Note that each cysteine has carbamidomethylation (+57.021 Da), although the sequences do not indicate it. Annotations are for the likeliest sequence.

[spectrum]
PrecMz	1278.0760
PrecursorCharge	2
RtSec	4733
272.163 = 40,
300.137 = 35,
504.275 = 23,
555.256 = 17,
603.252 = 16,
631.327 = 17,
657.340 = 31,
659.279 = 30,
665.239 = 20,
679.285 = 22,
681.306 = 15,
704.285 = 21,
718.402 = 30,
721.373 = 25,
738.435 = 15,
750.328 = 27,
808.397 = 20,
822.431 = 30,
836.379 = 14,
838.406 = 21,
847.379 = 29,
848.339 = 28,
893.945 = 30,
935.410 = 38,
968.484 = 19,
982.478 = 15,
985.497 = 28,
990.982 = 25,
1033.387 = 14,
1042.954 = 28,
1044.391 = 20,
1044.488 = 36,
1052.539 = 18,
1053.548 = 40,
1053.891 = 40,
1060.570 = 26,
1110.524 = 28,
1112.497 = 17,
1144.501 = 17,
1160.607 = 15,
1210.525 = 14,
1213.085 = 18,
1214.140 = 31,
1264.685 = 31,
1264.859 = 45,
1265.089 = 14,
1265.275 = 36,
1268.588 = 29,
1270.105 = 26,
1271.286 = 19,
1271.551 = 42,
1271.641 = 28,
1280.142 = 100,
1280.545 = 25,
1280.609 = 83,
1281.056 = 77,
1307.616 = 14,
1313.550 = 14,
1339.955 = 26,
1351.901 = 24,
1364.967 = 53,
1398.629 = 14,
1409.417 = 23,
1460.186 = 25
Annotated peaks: 935.41 (b9), 847.38 (y6), 750.33 (b7), 555.26 (y4), 603.25 (b6)
Proposed sequence: GAQAM[Oxidation]QFGQPLVFDMAYENYMK
Certainty: uncertain
Other contenders: n/a
Precursor neutral mass: 2554.137 Da

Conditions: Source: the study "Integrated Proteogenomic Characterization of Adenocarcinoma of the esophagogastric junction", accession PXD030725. Sample origin: Homo sapiens. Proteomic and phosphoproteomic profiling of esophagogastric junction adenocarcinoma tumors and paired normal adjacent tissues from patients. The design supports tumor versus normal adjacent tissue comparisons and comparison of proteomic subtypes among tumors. Digest: trypsin. The data come from autoflex.